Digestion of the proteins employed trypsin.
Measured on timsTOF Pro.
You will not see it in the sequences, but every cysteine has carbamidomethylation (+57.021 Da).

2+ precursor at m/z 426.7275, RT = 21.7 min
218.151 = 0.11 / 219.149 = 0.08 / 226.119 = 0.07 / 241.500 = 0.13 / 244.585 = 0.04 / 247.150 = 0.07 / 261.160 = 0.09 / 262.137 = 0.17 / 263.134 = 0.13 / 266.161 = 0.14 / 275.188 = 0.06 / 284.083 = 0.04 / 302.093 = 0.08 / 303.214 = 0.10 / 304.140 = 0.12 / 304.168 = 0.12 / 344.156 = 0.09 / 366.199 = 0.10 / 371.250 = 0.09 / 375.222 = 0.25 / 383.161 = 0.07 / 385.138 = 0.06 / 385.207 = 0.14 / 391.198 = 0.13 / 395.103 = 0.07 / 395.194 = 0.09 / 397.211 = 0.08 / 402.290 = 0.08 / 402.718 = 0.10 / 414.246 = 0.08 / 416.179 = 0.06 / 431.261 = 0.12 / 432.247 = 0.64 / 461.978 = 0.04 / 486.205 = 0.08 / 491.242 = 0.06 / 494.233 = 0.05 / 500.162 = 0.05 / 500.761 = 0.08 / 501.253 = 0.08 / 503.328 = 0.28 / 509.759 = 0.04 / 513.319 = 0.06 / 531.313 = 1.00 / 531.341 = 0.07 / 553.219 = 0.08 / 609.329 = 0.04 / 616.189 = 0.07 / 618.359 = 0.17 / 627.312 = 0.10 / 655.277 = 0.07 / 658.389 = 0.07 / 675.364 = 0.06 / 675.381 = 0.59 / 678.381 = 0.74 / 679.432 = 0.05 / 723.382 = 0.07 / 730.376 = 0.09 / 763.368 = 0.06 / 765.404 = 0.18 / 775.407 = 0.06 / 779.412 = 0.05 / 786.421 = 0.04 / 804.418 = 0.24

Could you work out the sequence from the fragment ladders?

Charge 2+ and m/z 426.7275 put the neutral mass of the precursor at 851.440 Da.

The y ions, taken from the C-terminus, build up from water plus a proton (19.018):
y2 262.137: +243.119 = a gap, perhaps D + K, or G + W, or R + S
y3 375.222: +113.085 = L/I
y4 432.247: +57.025 = G
y5 531.313: +99.066 = V
y6 678.381: +147.068 = F
y7 765.404: +87.023 = S
Delta (MH+ - last y): 87.04 = S

Partial sequence: SSFVGL[gap 243.119]. L = Leu or Ile.

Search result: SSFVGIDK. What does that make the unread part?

Gap 243.119 -> DK (243.122)
Whole peptide: calculated 851.439 Da, measured 851.440.

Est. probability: 99%
Assignments:
  262.137 y2
  266.161 y5^2
  304.168 int FVG
  375.222 y3
  385.207 int VGID
  391.198 int SFVG
  432.247 y4
  531.313 y5
  678.381 y6
  765.404 y7
Further peaks fit a co-eluting peptide: LFVDEGDTVKR (3+), giving b2 261.160, y2 303.214, y4 503.328, y5 618.359, y6 675.381, y7 804.418